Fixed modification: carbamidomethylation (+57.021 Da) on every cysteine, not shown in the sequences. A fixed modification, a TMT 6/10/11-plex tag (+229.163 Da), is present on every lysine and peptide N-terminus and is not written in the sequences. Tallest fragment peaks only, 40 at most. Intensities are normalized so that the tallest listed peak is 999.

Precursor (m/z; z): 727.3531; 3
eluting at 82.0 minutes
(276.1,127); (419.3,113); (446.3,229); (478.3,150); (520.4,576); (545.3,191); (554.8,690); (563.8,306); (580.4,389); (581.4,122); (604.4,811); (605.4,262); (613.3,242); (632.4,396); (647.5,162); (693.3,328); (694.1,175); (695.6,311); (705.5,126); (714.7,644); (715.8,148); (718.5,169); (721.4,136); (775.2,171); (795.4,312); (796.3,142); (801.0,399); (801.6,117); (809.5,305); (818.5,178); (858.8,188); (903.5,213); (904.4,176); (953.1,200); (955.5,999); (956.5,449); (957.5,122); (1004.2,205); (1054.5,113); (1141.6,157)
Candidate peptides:
  VHNPCSDSVCYSVAVTR: almost certain
Mods: only the fixed ones
Chemical formula: C88[13C]4H147N26[15N]O30S2
Calculated monoisotopic mass: 2179.0353 Da
Precursor mass error: +1.0 ppm
Intensity explained: 74%
Backbone bonds with an ion: 11 of 16
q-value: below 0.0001
Precursor neutral mass: 2179.037 Da
Interpreted peaks: 276.1 (y2 +TR) | 446.3 (y4 +AV) | 545.3 (y5 +V) | 632.4 (y6 +S) | 795.4 (y7 +Y) | 955.5 (y8 +C) | 478.3 (y8++) | 1054.5 (y9 +V) | 1141.6 (y10 +S) | 801.0 (y14++) | 580.4 (b3 +VHN) | 419.3 (b5++ +PC) | 520.4 (b7++ +SD) | 563.8 (b8++ +S) | 613.3 (b9++ +V) | 693.3 (b10++ +C) | 775.2 (b11++ +Y) | 818.5 (b12++ +S) | 903.5 (b14++ +VA) | 953.1 (b15++ +V) | 554.8 (b8-H2O++) | 604.4 (b9-H2O++) | 858.8 (b13-H2O++) | 721.4 (precursor-H2O+++) | 581.4 (b3 isotope) | 796.3 (y7 isotope) | 956.5 (y8 isotope)

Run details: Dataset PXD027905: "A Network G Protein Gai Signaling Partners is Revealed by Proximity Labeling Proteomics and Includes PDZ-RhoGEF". Sample organism: Homo sapiens. Proteolytic enzyme: trypsin. These are CID spectra acquired on Orbitrap Fusion. The fragment scans are low resolution (about ±0.5 m/z).